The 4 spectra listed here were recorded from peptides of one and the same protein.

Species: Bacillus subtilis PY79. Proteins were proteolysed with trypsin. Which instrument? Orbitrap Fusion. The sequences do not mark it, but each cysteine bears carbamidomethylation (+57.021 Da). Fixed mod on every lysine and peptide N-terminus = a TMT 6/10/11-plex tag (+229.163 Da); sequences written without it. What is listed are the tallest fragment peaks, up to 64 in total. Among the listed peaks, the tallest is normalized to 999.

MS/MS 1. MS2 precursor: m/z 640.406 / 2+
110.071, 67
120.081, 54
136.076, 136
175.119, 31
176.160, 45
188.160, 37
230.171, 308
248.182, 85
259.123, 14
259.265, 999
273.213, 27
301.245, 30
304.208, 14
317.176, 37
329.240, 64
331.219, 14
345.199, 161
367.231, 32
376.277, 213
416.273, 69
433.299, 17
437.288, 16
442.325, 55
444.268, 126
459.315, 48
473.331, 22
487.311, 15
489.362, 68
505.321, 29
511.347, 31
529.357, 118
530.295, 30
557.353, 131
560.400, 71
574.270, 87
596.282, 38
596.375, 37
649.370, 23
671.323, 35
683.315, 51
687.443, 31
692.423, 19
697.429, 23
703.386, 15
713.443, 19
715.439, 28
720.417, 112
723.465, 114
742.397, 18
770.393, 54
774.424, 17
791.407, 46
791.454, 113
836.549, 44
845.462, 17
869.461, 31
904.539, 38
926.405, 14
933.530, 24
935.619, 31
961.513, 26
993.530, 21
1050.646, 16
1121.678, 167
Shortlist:
  DVIYAIK (confidence 0.99)
Annotated peaks:
* 376.277 = y1
* 489.362 = y2
* 560.400 = y3
* 723.465 = y4
* 836.549 = y5
* 935.619 = y6
* 345.199 = b1
* 444.268 = b2
* 557.353 = b3
* 720.417 = b4
* 791.454 = b5
* 904.539 = b6
* 416.273 = a2
* 529.357 = a3
* 692.423 = a4
* 136.076 = immonium Y
* 230.171 = cleaved tag
Looks chimeric with: VISWYDNESGYSNR, 3+, precursor 640.31. Ions: y1 175.119, b2 442.325, y5 596.282, y6 683.315, b4 715.439, y8 926.405, b6 993.530

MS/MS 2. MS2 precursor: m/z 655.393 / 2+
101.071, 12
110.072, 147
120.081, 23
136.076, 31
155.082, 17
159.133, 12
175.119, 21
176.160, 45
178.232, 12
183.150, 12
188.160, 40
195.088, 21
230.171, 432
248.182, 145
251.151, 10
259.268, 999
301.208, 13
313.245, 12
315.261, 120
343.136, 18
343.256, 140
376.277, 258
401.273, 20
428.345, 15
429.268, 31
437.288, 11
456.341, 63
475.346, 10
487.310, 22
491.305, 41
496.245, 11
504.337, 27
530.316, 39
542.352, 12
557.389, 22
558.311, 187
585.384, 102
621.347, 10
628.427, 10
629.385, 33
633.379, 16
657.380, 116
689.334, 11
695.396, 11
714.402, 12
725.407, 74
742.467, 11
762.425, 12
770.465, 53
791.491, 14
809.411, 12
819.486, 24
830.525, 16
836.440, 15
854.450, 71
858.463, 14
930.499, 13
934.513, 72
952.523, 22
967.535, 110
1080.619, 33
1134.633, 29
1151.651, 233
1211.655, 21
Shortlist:
  IIEAYDK (confidence 0.98)
Annotated peaks:
* 376.277 = y1
* 491.305 = y2
* 725.407 = y4
* 854.450 = y5
* 967.535 = y6
* 343.256 = b1
* 456.341 = b2
* 585.384 = b3
* 819.486 = b5
* 934.513 = b6
* 836.440 = y5-H2O
* 315.261 = a1
* 428.345 = a2
* 557.389 = a3
* 791.491 = a5
* 136.076 = immonium Y
* 230.171 = cleaved tag

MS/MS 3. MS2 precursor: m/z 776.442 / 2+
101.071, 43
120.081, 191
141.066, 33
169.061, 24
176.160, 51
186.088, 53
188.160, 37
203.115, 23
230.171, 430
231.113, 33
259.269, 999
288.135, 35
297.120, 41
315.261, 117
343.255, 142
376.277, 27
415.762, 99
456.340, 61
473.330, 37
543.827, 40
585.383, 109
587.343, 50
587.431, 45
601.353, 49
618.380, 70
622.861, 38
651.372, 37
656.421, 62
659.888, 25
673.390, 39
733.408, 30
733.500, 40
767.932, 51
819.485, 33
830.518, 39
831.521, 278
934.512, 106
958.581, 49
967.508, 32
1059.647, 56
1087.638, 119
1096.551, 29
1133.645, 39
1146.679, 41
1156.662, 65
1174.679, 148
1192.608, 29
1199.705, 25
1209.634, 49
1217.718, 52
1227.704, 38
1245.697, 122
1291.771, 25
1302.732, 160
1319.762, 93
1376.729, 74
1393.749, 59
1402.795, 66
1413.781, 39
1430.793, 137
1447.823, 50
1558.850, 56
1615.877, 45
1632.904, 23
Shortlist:
  IIEAYDKQN (confidence 0.99)
Annotated peaks:
* 618.380 = y3
* 733.408 = y4
* 967.508 = y6
* 1096.551 = y7
* 1209.634 = y8
* 343.255 = b1
* 456.340 = b2
* 585.383 = b3
* 656.421 = b4
* 819.485 = b5
* 934.512 = b6
* 1291.771 = b7
* 601.353 = y3-NH3
* 1192.608 = y8-NH3
* 1402.795 = b8-NH3
* 315.261 = a1
* 767.932 = precursor-NH3^2
* 101.071 = immonium Q
* 230.171 = cleaved tag

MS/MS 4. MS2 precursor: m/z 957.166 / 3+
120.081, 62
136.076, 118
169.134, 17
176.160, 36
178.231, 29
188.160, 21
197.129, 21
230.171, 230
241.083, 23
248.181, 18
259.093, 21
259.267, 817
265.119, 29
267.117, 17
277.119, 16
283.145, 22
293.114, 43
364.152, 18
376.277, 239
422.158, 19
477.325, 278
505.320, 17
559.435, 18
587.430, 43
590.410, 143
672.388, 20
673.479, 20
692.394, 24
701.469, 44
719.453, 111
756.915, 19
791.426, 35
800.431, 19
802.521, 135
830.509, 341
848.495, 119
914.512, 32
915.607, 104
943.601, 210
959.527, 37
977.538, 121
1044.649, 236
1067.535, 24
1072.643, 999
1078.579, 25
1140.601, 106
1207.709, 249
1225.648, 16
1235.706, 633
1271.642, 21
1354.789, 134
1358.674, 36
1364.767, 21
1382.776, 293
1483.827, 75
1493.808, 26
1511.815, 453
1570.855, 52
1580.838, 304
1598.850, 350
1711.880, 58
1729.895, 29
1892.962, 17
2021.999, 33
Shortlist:
  KNELEYFESMYEEEITK (confidence 0.99)
Annotated peaks:
* 376.277 = y1
* 477.325 = y2
* 590.410 = y3
* 719.453 = y4
* 848.495 = y5
* 977.538 = y6
* 1140.601 = y7
* 1271.642 = y8
* 1358.674 = y9
* 587.430 = b1
* 701.469 = b2
* 830.509 = b3
* 943.601 = b4
* 1072.643 = b5
* 1235.706 = b6
* 1382.776 = b7
* 1511.815 = b8
* 1598.850 = b9
* 1729.895 = b10
* 1892.962 = b11
* 2021.999 = b12
* 959.527 = y6-H2O
* 1364.767 = b7-H2O
* 1493.808 = b8-H2O
* 1580.838 = b9-H2O
* 1711.880 = b10-H2O
* 559.435 = a1
* 673.479 = a2
* 802.521 = a3
* 915.607 = a4
* 1044.649 = a5
* 1207.709 = a6
* 1354.789 = a7
* 1483.827 = a8
* 1570.855 = a9
* 241.083 = internal EE-H2O
* 259.093 = internal EE
* 265.119 = internal EY-CO
* 277.119 = internal FE
* 293.114 = internal EY
* 364.152 = internal FES
* 422.158 = internal YEE
* 120.081 = immonium F
* 136.076 = immonium Y
* 230.171 = cleaved tag

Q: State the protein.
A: PhoH-like protein (phoH, P46343).

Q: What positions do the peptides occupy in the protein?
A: DVIYAIK (80-86), KNELEYFESMYEEEITK (90-106), IIEAYDK (311-317), IIEAYDKQN (311-319).

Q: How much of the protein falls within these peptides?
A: 10% of the sequence (33 out of 319 residues).